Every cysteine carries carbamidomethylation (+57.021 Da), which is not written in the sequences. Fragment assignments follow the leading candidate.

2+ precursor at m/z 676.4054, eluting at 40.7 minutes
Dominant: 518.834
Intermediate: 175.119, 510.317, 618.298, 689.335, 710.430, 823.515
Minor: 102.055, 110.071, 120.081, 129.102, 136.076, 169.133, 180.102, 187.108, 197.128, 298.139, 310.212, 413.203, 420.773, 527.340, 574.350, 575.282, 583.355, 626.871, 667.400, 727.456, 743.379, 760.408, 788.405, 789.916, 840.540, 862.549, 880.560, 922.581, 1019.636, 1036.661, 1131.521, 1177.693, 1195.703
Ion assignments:
y1 +R	175.119
y4 +PVR	527.340
y6 +SL	727.456
y7 +L	840.540
y7(2+)	420.773
y9 +PV	1036.661
y9(2+)	518.834
y10(2+) +E	583.355
y11(2+) +S	626.871
b2 +VS	187.108
b4 +EP	413.203
b11	1177.693
y4-17	510.317
y6-17	710.430
y7-17	823.515
y8-17	922.581
y9-17	1019.636
y10-18(2+)	574.350
b3-18	298.139
p-18(2+)	667.400
int. PV-28	169.133
int. PV	197.128
int. PVL	310.212
Imm-E	102.055
Best hit: VSEPVLSLPVRR (99%)
Modifications: none
Elemental formula: C60H106N18O17
Mass error: -1.5 ppm
Explained intensity: 72%
Bond coverage: 8 of 11
Observed mass: 1350.796 Da
Order not shown by the fragments: S7-L8, P9-R11

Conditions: Species: Homo sapiens. Conditions of this sample: strain: HEK293; material: cells; extract: total proteome; method: SILAC labelling; fraction: 13. For digestion, trypsin was used. The peptide ions were fragmented by HCD.